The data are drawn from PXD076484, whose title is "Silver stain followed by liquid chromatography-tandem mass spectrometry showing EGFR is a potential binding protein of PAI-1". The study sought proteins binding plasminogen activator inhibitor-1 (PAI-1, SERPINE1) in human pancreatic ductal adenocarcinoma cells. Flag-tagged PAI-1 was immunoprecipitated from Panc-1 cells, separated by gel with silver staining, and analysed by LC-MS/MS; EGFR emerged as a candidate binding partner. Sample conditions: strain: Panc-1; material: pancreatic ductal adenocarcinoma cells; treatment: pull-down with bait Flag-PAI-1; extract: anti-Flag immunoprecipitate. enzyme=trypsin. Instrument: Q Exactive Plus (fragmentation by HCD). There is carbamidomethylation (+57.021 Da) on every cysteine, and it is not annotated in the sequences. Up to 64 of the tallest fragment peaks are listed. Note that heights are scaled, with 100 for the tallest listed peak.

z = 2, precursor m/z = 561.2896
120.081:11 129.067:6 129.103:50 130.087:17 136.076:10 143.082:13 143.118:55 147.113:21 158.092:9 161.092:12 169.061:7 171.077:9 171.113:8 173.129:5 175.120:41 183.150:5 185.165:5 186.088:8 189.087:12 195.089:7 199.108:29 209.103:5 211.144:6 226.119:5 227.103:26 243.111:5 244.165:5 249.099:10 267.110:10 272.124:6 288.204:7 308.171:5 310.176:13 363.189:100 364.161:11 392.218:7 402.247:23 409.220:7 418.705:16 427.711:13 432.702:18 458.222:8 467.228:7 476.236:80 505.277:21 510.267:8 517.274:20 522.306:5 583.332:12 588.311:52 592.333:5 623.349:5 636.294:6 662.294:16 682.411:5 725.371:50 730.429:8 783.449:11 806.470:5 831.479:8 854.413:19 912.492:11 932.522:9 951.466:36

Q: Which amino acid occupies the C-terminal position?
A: The residue is arginine (R).

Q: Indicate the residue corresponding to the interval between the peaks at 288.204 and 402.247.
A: The step is 114.043; asparagine (N) has residue mass 114.043 and matches it.

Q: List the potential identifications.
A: GIPEHADNLR
ID confidence: 0.99

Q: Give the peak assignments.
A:
y1+	175.120
y2+	288.204
y3+	402.247
y4+	517.274
y5+	588.311
y6+	725.371
y6++	363.189
y7+	854.413
y7++	427.711
y8+	951.466
y8++	476.236
b2+	171.113
y1-NH3+	158.092
y7-H2O++	418.705
y8-H2O++	467.228
a2+	143.118
internal IP-CO	183.150
internal PE-CO	199.108
internal HA	209.103
internal IP	211.144
internal PE	227.103
internal EH-H2O	249.099
internal EH	267.110
internal PEH	364.161

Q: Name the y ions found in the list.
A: y1, y2, y3, y4, y5, y6, y7 and y8.